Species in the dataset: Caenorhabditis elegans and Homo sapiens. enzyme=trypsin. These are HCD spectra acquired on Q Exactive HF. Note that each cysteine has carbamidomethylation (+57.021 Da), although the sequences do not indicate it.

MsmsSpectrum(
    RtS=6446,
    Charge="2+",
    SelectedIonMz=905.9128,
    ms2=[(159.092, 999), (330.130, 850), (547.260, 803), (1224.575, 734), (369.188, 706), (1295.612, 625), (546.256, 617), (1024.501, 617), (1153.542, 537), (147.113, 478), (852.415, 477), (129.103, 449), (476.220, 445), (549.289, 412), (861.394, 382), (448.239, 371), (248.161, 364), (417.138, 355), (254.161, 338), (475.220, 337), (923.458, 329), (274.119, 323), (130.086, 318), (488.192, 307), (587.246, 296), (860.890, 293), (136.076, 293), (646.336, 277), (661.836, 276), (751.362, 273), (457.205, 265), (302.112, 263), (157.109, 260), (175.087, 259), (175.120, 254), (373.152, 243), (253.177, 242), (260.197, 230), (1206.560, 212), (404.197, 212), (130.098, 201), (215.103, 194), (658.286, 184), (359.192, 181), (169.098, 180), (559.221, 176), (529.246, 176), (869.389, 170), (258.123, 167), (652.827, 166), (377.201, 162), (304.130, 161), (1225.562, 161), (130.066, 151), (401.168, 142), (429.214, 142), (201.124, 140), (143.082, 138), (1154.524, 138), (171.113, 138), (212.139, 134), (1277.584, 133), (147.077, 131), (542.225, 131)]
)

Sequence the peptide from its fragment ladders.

A precursor at m/z 905.9128 with charge 2+ means a neutral mass of 1809.811 Da.

y series read C-terminus first; origin at water plus a proton (19.018):
y1 147.113: +128.095 = K
y2 248.161: +101.048 = T
y3 377.201: +129.040 = E
y4 448.239: +71.038 = A
y5 549.289: +101.050 = T
y? 751.362: +202.073 = tentatively A + M, or D + S, order unknown
y? 852.415: +101.053 = T
y? 923.458: +71.043 = A
y? 1024.501: +101.043 = T
y? 1153.542: +129.041 = E
y? 1224.575: +71.033 = A
y? 1295.612: +71.037 = A
The last y ion falls 515.21 short of MH+, which corresponds to a gap of unknown composition

b ladder (N-terminus first), start = proton (1.007):
b2 215.103: +214.096 = tentatively D + V, order unknown
b3 330.130: +115.027 = D
b5 587.246: +257.116 = tentatively A + W, or E + Q, order unknown
b6 658.286: +71.040 = A

From b 330.130, y 1295.612 and the neutral mass: 186.08 = W

From these steps alone: [214.096]DWAAETAT[202.073]TAETK.

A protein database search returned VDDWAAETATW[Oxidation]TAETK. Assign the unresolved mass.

214.096 = VD (calculated 214.095)
202.073 = W[Oxidation] (calculated 202.074)
Its calculated mass is 1809.806 Da, and the precursor gives 1809.811.

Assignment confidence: 0.90
Identified fragments:
mz,ion
129.103,y1-18
130.086,y1-17
143.082,int. AA
147.113,y1
159.092,imm. W
215.103,b2
248.161,y2
258.123,int. WA
274.119,int. DW-28
302.112,int. DW
304.130,int. TW[Oxidation]
330.130,b3
359.192,y3-18
373.152,int. DWA
377.201,y3
417.138,int. DDW
448.239,y4
549.289,y5
587.246,b5
658.286,b6
751.362,y6
852.415,y7
923.458,y8
1024.501,y9
1153.542,y10
1206.560,y11-18
1224.575,y11
1295.612,y12